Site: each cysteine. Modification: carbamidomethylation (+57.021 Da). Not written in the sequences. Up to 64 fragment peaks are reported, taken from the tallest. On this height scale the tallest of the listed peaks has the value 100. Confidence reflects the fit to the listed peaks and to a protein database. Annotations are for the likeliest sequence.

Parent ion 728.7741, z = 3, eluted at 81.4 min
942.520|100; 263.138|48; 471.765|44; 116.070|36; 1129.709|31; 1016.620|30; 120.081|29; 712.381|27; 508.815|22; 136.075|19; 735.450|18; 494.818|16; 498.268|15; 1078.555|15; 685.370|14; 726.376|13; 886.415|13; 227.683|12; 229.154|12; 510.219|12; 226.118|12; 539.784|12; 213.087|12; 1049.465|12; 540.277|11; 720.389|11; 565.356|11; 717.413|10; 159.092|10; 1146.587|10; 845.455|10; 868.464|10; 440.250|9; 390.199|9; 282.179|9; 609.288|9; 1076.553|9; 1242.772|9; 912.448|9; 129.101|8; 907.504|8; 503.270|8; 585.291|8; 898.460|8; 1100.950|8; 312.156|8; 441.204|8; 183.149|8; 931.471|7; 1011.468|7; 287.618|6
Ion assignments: 390.199 -> y3; 717.413 -> y6; 942.520 -> y8; 471.765 -> y8++; 735.450 -> b6; 1016.620 -> b9; 508.815 -> b9++; 1129.709 -> b10; 565.356 -> b10++; 129.101 -> y1-H2O; 282.179 -> internal PLA; 440.250 -> internal LPQT
Best match: LIK[Carbamyl]SHLPLALLPQTLLDQK
Match confidence: unlikely, 35%

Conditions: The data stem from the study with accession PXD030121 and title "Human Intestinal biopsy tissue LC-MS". In terms of species, the sample is from Homo sapiens. Sample details: material: colon biopsy tissue; clinical group: severe ulcerative colitis; treatment: none (no infliximab history). Proteolytic enzyme: trypsin. Acquisition details: instrument Orbitrap Exploris 480, fragmentation HCD.